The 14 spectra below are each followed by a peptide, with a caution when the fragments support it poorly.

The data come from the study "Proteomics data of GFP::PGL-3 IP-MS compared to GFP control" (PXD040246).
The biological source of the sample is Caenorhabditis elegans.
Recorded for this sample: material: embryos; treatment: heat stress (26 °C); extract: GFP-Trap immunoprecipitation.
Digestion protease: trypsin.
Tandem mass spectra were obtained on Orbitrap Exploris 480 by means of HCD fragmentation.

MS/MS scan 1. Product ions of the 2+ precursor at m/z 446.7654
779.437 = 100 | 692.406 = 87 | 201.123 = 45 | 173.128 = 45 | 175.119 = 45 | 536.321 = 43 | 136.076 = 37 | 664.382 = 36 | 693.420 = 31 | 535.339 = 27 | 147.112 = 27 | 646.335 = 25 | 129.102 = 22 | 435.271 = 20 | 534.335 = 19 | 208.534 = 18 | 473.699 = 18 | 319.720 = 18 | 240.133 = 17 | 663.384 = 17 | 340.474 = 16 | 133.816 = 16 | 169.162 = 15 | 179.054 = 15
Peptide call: ISGVTLFR (very likely, 90%)
Mods: none
Molecular formula: C41H69N11O11
Matched intensity: 53%
Species: Caenorhabditis elegans
Neutral mass: 891.516 Da
Residues whose order the peaks leave open: G3-V4, L6-F7
Ions assigned:
y7: 779.437
y6: 692.406
b2: 201.123
a2: 173.128
y1: 175.119
y4: 536.321
y3: 435.271
b3-H2O: 240.133

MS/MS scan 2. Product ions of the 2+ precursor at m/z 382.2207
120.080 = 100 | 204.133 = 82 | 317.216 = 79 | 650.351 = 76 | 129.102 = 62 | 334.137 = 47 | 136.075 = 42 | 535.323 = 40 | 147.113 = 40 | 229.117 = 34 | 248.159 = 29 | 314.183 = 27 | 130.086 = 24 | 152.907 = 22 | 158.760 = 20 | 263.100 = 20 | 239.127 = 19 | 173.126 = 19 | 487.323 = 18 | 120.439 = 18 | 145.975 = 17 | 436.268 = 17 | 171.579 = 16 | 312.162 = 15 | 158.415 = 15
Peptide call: IDFAIGK (likely, 75%) or LDVAAFK (long shot, 10%) or none of these (long shot, 15%)
More than one sequence is compatible with the scan.
Neutral mass: 762.427 Da
Ions assigned (first sequence):
Imm-F: 120.080
y2: 204.133
y3: 317.216
y6: 650.351
y1-H2O: 129.102
internal DFA: 334.137
y5: 535.323
y1: 147.113
b2: 229.117
y1-NH3: 130.086
internal DF: 263.100

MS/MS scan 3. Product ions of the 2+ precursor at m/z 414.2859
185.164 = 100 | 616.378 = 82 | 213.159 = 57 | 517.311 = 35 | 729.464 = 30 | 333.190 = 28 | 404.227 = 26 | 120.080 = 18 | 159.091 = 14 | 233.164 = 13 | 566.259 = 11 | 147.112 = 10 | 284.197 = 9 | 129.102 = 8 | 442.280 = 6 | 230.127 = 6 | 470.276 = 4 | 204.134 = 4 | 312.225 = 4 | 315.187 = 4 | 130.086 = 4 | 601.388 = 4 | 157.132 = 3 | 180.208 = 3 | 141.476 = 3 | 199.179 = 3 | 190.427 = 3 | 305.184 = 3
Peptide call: no confident match
Neutral mass: 826.557 Da

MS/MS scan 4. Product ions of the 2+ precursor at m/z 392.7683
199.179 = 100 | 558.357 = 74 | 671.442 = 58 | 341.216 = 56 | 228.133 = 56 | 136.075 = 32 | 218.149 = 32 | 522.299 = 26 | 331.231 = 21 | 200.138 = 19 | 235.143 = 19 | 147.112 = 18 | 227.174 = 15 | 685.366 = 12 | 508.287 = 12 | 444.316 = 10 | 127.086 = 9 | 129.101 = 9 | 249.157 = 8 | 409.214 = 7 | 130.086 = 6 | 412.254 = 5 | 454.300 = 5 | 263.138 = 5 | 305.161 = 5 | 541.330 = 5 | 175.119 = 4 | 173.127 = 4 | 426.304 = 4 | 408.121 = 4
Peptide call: IINLIAK (very likely, 95%)
Mods: none
Molecular formula: C37H69N9O9
Matched intensity: 77%
Neutral mass: 783.522 Da
Residues whose order the peaks leave open: none
Ions assigned:
a2: 199.179
y5: 558.357
y6: 671.442
b3: 341.216
internal IN: 228.133
y2: 218.149
y3: 331.231
y2-H2O: 200.138
y1: 147.112
b2: 227.174
y4: 444.316
y1-H2O: 129.101
y1-NH3: 130.086
internal NLIA: 412.254
b4: 454.300
y5-NH3: 541.330
y4-H2O: 426.304

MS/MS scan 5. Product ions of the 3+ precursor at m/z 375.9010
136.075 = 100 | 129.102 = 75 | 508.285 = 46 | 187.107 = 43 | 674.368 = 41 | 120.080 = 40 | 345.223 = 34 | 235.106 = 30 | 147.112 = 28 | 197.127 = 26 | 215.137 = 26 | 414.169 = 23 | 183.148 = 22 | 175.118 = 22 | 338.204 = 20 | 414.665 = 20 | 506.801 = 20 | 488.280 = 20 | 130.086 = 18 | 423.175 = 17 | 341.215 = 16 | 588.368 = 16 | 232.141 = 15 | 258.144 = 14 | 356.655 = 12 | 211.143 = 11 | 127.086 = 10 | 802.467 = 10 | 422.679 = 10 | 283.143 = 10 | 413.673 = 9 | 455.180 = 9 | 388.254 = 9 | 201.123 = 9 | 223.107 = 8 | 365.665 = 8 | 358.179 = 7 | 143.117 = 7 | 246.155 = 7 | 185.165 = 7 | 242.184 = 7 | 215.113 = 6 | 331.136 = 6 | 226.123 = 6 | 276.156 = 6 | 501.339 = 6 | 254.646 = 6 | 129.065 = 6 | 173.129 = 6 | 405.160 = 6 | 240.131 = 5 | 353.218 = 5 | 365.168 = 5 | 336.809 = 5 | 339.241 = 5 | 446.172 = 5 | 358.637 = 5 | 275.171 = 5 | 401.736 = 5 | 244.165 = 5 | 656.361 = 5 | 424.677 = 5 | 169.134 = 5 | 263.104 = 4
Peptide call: IPLKPTSIEK (very likely, 95%)
Mods: none
Molecular formula: C52H92N12O15
Matched intensity: 27%
Species: Caenorhabditis elegans
Neutral mass: 1124.681 Da
Residues whose order the peaks leave open: P5-I8
Ions assigned:
y1-H2O: 129.102
y6: 674.368
y1: 147.112
a2: 183.148
y9 3+: 338.204
y9 2+: 506.801
y1-NH3: 130.086
y2-H2O: 258.144
b2: 211.143
y7: 802.467
y2: 276.156
y7 2+: 401.736
y6-H2O: 656.361

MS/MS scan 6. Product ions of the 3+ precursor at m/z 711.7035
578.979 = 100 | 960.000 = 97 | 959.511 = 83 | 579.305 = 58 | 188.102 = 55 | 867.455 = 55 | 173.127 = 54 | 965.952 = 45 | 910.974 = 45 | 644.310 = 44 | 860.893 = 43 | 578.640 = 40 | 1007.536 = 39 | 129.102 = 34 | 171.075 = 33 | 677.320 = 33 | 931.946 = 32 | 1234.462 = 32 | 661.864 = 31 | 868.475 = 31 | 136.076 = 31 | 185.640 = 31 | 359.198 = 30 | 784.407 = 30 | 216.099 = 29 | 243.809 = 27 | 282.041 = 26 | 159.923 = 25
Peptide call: NTPSPAGSVTTINATFSKPSR (very likely, 90%)
Mods: none
Molecular formula: C91H149N27O32
Matched intensity: 30%
Species: Caenorhabditis elegans
Neutral mass: 2132.089 Da
Residues whose order the peaks leave open: N1-T2, P5-V9, T10-I12, N13-K18, P19-R21
Ions assigned:
y19 2+: 959.511
a2: 188.102
y17 2+: 867.455
y18 2+: 910.974
y9: 1007.536
y12 2+: 661.864
y3: 359.198
b2: 216.099

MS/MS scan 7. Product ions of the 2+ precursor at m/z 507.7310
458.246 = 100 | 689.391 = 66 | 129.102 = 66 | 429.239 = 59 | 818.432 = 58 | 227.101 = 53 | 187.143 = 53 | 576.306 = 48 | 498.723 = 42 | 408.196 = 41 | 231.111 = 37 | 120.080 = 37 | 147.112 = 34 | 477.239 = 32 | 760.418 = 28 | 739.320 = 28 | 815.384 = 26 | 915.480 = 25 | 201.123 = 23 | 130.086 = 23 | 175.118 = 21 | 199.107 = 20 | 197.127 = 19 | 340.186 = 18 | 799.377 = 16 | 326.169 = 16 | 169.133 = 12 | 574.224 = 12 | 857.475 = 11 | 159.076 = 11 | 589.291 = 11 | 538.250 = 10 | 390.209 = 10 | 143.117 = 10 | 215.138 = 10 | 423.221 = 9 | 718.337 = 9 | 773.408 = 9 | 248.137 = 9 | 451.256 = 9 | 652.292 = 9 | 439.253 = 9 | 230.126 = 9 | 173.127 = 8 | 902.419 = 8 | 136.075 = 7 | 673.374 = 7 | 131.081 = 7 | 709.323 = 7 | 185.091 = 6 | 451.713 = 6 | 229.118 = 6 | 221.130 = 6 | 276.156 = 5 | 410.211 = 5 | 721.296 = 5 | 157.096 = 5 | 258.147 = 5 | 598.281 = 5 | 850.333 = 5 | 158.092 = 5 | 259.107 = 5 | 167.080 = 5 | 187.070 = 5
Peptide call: QFSNDFEK (near certain, 98%)
Mods: none
Molecular formula: C45H63N11O16
Matched intensity: 24%
Species: Caenorhabditis elegans
Neutral mass: 1013.447 Da
Residues whose order the peaks leave open: Q1-F2
Ions assigned:
y1-H2O: 129.102
prec-H2O 2+: 498.723
Imm-F: 120.080
y1: 147.112
y6: 739.320
y1-NH3: 130.086
b5-H2O: 574.224
y4: 538.250
y3: 423.221
a2: 248.137
y5: 652.292
y2: 276.156
b6-H2O: 721.296
y2-H2O: 258.147
b7-H2O: 850.333
b2-NH3: 259.107

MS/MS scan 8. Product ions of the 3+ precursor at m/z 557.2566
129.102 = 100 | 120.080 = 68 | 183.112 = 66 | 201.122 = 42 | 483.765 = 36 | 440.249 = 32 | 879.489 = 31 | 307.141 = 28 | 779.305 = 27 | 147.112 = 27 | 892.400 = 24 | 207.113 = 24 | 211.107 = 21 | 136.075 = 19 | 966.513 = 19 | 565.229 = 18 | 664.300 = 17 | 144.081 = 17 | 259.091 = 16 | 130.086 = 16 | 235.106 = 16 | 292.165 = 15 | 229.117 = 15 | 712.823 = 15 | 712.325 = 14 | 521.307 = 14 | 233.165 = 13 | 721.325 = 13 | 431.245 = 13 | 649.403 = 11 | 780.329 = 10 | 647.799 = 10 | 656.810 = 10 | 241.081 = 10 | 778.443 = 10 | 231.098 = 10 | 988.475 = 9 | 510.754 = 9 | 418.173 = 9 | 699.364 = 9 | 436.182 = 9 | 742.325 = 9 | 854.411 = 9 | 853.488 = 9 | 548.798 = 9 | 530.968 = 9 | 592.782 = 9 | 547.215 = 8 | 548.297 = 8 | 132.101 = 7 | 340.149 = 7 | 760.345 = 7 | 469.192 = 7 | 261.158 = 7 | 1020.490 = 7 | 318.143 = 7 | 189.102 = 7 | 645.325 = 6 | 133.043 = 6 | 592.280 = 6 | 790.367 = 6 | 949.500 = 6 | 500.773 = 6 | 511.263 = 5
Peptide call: no peptide assigned
Neutral mass: 1668.748 Da

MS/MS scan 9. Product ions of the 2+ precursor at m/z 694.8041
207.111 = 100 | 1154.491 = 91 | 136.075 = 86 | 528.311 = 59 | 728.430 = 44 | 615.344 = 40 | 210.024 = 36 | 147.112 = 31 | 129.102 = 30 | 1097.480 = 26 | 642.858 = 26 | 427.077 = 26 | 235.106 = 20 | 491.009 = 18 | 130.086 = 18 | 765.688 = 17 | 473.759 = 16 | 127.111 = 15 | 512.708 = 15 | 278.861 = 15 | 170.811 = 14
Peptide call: no peptide assigned
Neutral mass: 1387.594 Da

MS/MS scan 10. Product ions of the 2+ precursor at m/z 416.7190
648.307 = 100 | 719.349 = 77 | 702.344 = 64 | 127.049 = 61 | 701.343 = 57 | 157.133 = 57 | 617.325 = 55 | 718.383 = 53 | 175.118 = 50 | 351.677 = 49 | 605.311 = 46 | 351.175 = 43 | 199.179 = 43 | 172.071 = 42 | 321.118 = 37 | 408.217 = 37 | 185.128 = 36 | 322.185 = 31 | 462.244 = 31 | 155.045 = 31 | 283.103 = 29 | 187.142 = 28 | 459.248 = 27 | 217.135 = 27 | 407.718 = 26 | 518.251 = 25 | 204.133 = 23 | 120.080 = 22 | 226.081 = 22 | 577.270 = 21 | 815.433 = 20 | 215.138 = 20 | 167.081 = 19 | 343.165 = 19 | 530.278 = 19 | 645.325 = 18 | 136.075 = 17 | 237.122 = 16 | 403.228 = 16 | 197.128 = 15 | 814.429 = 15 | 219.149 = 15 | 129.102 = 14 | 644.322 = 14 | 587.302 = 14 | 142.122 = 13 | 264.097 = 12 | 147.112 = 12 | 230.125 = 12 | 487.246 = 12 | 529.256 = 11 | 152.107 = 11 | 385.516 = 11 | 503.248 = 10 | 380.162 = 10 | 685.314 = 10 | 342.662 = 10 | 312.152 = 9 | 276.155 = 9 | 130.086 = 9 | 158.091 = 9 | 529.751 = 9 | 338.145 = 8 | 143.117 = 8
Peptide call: LAADTWR (likely, 80%) or none of these (long shot, 20%)
Neutral mass: 831.423 Da
Ions assigned:
y5: 648.307
y6: 719.349
a2: 157.133
y1: 175.118
b2: 185.128
y3: 462.244
y4: 577.270
y1-NH3: 158.091

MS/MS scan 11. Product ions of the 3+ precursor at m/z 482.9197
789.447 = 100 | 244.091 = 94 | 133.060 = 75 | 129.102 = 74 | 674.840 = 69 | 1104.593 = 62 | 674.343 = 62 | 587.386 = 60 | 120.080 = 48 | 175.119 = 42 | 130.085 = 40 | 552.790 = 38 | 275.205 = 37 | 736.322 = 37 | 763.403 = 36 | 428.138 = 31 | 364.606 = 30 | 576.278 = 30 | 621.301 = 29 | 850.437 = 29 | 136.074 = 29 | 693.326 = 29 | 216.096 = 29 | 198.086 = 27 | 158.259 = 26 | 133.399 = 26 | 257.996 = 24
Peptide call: no peptide assigned
Neutral mass: 1445.737 Da

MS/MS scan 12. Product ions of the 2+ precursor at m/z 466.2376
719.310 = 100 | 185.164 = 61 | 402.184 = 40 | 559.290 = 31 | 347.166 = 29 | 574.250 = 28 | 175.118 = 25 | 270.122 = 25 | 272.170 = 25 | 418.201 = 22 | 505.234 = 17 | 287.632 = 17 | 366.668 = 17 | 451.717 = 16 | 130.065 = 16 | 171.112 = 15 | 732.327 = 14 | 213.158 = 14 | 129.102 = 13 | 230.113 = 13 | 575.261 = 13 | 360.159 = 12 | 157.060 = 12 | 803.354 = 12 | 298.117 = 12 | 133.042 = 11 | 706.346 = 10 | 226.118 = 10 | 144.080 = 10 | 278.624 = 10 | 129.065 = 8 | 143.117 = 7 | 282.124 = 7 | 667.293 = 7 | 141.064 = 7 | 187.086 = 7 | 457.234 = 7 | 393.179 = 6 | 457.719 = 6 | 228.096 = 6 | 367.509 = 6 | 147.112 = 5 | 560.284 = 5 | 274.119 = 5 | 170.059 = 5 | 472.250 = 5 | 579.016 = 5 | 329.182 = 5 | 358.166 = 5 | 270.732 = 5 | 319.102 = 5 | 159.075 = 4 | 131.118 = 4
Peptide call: not identified
Neutral mass: 930.461 Da

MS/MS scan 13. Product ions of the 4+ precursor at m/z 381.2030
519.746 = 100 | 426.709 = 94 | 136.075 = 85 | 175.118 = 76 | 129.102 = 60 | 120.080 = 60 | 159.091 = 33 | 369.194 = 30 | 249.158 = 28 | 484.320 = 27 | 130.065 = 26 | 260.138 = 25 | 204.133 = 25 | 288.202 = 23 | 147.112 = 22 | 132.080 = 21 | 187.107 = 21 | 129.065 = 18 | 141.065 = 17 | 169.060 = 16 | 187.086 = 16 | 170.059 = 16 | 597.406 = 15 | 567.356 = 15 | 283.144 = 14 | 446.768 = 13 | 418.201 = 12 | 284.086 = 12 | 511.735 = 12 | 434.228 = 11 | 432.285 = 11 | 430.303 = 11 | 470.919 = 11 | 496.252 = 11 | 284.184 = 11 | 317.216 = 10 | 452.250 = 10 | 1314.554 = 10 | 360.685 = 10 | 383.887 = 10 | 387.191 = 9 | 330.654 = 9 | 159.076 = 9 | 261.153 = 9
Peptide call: unassigned
Neutral mass: 1520.783 Da

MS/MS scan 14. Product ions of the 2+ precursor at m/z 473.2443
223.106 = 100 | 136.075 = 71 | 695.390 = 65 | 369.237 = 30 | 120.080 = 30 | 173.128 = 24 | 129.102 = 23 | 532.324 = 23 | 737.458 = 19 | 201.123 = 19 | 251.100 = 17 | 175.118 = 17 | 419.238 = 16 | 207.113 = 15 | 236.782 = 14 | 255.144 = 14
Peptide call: SYYLFPR (very likely, 85%) or none of these (long shot, 15%)
Mods: none
Molecular formula: C47H64N10O11
Matched intensity: 71%
Species: Caenorhabditis elegans
Neutral mass: 944.474 Da
Residues whose order the peaks leave open: S1-Y2, F5-P6
Ions assigned:
a2: 223.106
Imm-Y: 136.075
y5: 695.390
Imm-F: 120.080
y4: 532.324
b2: 251.100
y1: 175.118
y3: 419.238
y2-NH3: 255.144